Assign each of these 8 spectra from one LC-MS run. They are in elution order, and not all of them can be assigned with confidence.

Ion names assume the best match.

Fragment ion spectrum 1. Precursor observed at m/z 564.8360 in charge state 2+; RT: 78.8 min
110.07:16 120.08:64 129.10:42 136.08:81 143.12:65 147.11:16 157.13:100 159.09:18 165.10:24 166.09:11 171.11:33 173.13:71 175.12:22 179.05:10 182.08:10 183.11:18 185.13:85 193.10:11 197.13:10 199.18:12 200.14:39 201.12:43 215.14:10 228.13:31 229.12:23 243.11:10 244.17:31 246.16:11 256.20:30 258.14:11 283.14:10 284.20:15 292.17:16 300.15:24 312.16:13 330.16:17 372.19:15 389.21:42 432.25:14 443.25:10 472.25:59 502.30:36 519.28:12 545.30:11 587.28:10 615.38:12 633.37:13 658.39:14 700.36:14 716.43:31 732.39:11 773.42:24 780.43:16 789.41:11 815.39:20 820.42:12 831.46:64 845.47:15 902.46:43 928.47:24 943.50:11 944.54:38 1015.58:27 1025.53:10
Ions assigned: y1 +K = 147.11 | y3 +NQ = 389.21 | y4 +I = 502.30 | y5 +I = 615.38 | y6 +T = 716.43 | y7 +D = 831.46 | y8 +I = 944.54 | y9 +A = 1015.58 | b2 +IA = 185.13 | y1-H2O = 129.10 | y2-NH3 = 258.14 | y3-NH3 = 372.19 | a2 = 157.13 | int(AID) = 300.15 | int(IDT-H2O) = 312.16 | int(IDT) = 330.16 | int(IDTI) = 443.25
Proposed sequence: IAIDTIINQK - 99%
Molecular formula: C50H89N13O16

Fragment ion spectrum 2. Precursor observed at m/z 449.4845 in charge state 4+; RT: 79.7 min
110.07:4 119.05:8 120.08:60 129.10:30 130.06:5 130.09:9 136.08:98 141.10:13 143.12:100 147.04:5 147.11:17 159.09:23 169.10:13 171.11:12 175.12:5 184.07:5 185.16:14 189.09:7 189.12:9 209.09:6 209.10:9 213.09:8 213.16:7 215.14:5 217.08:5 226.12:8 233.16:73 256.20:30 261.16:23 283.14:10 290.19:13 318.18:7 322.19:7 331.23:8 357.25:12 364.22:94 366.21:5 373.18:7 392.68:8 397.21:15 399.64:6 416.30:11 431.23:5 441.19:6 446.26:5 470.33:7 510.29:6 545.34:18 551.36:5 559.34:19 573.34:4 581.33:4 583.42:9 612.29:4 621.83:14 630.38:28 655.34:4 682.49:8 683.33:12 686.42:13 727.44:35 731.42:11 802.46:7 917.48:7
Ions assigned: y1 +K = 147.11 | y3 +LR = 416.30 | y4 +E = 545.34 | y5 +W = 731.42 | y5 2+ = 366.21 | y6 +A = 802.46 | y7 +D = 917.48 | y10 2+ +PDI = 621.83 | y1-H2O = 129.10 | y1-NH3 = 130.09 | a2 = 283.14 | F immonium = 120.08 | Y immonium = 136.08 | W immonium = 159.09
Proposed sequence: YFNKPDIDAWELRK - 98%
Molecular formula: C84H123N21O23

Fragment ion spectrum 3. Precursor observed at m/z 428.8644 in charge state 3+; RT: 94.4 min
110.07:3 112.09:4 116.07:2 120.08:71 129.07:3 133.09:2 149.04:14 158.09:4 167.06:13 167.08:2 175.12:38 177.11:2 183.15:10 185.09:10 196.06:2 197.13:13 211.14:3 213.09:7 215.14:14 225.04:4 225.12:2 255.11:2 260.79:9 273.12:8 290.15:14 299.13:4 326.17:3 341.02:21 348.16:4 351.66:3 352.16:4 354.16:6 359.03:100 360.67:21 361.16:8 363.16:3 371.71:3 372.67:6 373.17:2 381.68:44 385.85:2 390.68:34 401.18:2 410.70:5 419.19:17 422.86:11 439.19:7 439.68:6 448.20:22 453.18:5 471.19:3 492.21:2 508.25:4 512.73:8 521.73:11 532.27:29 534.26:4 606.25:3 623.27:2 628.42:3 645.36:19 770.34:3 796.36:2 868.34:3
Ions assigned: y1 +R = 175.12 | y2 +D = 290.15 | y3 +E = 419.19 | y4 +I = 532.27 | y5 +I = 645.36 | y6 2+ +P = 371.71 | y7 2+ +D[+37.9469] = 448.20 | y7 3+ = 299.13 | y8 2+ +F = 521.73 | y8 3+ = 348.16 | y9 3+ +L = 385.85 | y1-NH3 = 158.09 | y2-NH3 = 273.12 | y3-H2O = 401.18 | y7-H2O 2+ = 439.19 | y7-NH3 2+ = 439.68 | y8-H2O 2+ = 512.73 | b2-H2O = 225.12 | a2 = 215.14 | precursor-H2O 3+ = 422.86 | int(PI-CO) = 183.15 | int(PI) = 211.14 | R-NH3 immonium = 112.09 | F immonium = 120.08
Proposed sequence: ELFDPIIEDR + a calcium ion in place of two protons (+37.947 Da) (site open) - 90%

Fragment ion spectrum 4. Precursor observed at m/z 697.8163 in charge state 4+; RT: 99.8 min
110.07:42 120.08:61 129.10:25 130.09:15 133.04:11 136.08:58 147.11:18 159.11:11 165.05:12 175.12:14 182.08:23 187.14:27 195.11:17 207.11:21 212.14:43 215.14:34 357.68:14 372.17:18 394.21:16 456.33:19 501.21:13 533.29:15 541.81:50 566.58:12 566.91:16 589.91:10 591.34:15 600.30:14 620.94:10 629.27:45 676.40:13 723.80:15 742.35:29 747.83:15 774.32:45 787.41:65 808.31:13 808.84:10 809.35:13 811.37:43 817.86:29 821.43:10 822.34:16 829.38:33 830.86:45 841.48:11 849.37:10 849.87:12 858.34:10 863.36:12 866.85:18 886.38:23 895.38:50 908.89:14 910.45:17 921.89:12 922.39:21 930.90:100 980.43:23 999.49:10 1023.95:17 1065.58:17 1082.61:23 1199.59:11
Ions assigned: none made
Proposed sequence: unidentified

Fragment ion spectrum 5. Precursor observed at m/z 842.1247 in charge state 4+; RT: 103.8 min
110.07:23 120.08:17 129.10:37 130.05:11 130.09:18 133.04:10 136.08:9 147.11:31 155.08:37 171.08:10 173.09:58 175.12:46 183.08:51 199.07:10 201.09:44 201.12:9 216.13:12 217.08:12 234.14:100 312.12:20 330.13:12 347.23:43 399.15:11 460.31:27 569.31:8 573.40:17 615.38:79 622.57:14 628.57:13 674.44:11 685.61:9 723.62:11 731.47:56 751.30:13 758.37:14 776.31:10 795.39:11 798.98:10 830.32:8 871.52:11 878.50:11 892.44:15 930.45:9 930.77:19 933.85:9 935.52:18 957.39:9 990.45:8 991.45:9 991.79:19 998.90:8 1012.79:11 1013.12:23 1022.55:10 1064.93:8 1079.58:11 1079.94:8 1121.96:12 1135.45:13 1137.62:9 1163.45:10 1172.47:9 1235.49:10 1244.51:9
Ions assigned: none made
Proposed sequence: none found

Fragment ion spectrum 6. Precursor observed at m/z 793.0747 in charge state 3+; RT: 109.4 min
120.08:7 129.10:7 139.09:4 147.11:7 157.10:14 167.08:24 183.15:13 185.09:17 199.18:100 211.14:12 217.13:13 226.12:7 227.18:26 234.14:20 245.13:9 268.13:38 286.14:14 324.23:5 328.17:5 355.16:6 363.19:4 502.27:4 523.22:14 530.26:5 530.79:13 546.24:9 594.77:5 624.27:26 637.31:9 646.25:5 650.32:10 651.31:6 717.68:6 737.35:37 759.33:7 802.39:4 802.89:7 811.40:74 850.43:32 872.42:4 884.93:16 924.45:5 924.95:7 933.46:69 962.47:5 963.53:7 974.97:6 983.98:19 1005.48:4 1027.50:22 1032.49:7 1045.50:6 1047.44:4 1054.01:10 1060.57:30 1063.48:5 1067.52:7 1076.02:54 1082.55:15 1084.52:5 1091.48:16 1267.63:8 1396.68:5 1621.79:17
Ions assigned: y1 +K = 147.11 | y2 +S = 234.14 | y3 +E = 363.19 | y4 +C[+57.0215] = 523.22 | y5 +T = 624.27 | y6 +L = 737.35 | y7 +I = 850.43 | y8 +L = 963.53 | y9 +P = 1060.57 | y9 2+ = 530.79 | y12 +E[+21.9819]GQ = 1396.68 | y14 +PQ = 1621.79 | y14 2+ = 811.40 | y15 2+ +F = 884.93 | y16 2+ +P = 933.46 | y17 2+ +T = 983.98 | y18 2+ +S = 1027.50 | y19 2+ +P = 1076.02 | y19 3+ = 717.68 | b2 +II = 227.18 | b3 +P = 324.23 | y1-H2O = 129.10 | y14-H2O 2+ = 802.39 | y14-NH3 2+ = 802.89 | y16-H2O 2+ = 924.45 | y16-NH3 2+ = 924.95 | y17-H2O 2+ = 974.97 | y19-NH3 2+ = 1067.52 | a2 = 199.18 | int(PS-CO) = 157.10 | int(PS-H2O) = 167.08 | int(IP-CO) = 183.15 | int(PS) = 185.09 | int(IP) = 211.14 | int(PF-CO) = 217.13 | int(PQ) = 226.12 | int(PF) = 245.13 | int(PST-H2O) = 268.13 | int(PST) = 286.14 | int(PSTPF) = 530.26 | F immonium = 120.08
Proposed sequence: IIPSTPFPQEGQPLILTC[+57.0215]ESK with a sodium ion in place of a proton (+21.982 Da); the site is not settled - 90%

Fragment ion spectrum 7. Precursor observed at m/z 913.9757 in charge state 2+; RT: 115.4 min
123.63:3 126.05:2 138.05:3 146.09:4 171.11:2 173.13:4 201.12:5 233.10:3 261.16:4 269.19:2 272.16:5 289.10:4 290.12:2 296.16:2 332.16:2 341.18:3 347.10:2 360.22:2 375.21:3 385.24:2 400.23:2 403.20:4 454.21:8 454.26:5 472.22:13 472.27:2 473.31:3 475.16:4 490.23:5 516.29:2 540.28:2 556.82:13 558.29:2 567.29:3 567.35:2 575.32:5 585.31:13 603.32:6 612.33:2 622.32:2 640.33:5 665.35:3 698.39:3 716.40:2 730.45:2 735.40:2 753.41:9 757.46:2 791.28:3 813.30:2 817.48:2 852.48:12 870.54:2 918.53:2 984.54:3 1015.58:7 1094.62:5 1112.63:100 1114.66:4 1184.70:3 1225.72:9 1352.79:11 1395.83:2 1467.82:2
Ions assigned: y6 = 757.46 | y7 +I = 870.54 | y11 = 1184.70 | y13 +PA = 1352.79 | y14 +D = 1467.82 | b2 +[+57.0215]-AC[+57.0215] = 289.10 | b4 +AD = 475.16
Proposed sequence: [+57.0215]-AC[+57.0215]ADPAAGSVILLENLR - 40%

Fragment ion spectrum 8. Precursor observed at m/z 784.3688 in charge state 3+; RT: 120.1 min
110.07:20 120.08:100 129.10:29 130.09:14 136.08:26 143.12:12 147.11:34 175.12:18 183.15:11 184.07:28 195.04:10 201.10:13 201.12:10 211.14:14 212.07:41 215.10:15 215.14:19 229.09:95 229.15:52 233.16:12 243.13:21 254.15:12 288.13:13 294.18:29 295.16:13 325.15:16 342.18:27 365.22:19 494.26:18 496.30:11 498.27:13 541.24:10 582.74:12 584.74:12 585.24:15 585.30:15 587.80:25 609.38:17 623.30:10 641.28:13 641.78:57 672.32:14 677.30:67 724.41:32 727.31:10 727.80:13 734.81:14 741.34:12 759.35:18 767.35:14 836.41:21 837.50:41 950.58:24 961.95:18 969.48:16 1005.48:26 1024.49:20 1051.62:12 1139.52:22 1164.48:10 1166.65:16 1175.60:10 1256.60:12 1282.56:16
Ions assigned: y1 +K = 147.11 | y2 +F = 294.18 | y3 +A = 365.22 | y4 +E = 494.26 | y5 +E = 623.30 | y7 +NV = 836.41 | y9 +ST = 1024.49 | y10 +D = 1139.52 | y17 2+ = 961.95 | y18 2+ +S = 1005.48 | b2 +NN = 229.09 | b3 +L = 342.18 | y1-H2O = 129.10 | y1-NH3 = 130.09 | b2-NH3 = 212.07 | b3-NH3 = 325.15 | a2 = 201.10 | F immonium = 120.08
Proposed sequence: NNLSFIETSALDSTNVEEAFK with a sodium ion in place of a proton (+21.982 Da) (unlocalised) - 90%

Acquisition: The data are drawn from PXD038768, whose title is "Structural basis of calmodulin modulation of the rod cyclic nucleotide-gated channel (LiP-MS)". Taxon: Bos taurus. Recorded for this sample: material: rod outer segment membranes. Enzymatic digestion was performed using trypsin. Measured on Orbitrap Exploris 480 (HCD).